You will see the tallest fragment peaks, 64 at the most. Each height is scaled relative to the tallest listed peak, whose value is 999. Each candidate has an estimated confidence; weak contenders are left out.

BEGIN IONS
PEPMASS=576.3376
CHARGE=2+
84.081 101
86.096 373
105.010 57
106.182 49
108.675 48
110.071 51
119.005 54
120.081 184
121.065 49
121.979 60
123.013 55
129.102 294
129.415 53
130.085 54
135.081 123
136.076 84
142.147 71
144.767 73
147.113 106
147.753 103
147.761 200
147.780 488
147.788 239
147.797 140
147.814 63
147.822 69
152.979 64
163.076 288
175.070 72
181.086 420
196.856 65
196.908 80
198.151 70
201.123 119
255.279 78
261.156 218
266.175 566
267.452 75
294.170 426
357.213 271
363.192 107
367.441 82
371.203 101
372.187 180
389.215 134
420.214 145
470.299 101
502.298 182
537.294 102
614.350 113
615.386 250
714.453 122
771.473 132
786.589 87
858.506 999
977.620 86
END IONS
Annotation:
| m/z | ion |
|---|---|
| 86.096 | imm. L/I |
| 129.102 | y(1)-H2O+ |
| 357.213 | y(3)-NH3+ |
| 615.386 | y(5)+ |
| 261.156 | y(2)+ |
| 502.298 | y(4)+ |
| 147.113 | y(1)+ |
| 84.081 | imm. K-NH3 |
| 130.085 | y(1)-NH3+ |
Assignment: KS(ph)IKIQLNK
How sure: fairly high
Other contenders: KS(ph)IKILQNK (very low)
These differ by one swap of neighbours.
Chemical formula: C48H91N14O16P
Mass error: +11.4 ppm
Observed mass: 1150.661 Da

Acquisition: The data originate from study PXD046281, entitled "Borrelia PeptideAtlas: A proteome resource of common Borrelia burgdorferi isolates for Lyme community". The sample was obtained from Borreliella burgdorferi. Conditions of this sample: run type: fraction series; strain: B31-5A4; extract: total proteome, high pH reversed-phase fractionation; fraction: fraction 9.